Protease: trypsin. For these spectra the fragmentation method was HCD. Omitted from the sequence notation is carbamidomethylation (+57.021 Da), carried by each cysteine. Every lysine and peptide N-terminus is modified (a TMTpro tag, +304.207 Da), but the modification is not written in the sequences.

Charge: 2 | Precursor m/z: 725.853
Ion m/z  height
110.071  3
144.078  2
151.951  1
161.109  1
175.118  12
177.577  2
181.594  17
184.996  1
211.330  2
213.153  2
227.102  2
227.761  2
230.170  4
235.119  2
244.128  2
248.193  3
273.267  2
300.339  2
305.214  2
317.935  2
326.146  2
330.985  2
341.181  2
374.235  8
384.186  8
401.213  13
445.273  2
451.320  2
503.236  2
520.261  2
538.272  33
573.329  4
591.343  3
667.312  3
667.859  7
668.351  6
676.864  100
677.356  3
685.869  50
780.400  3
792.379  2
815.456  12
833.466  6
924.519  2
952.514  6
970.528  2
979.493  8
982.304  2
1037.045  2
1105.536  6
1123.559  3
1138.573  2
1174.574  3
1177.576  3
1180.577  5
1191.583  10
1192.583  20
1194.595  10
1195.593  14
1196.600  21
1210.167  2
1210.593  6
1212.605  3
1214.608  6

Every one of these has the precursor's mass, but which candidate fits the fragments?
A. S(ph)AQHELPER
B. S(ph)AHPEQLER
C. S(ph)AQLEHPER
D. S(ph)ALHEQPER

(C)

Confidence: 99%
Fragment matches: p-H3PO4^2 at 676.86 | y4 at 538.27 | y3 at 401.21 | y1 at 175.12 | b5-H3PO4 at 815.46 | y8 at 979.49 | y3-NH3 at 384.19 | b6-H3PO4 at 952.51 | b3-H3PO4 at 573.33 | y5 at 667.31 | Imm-H at 110.07 | y6 at 780.40 | int(HP) at 235.12 | cleaved tag at 305.21 | b2-H3PO4 at 445.27 | int(PE) at 227.10 | y4-H2O at 520.26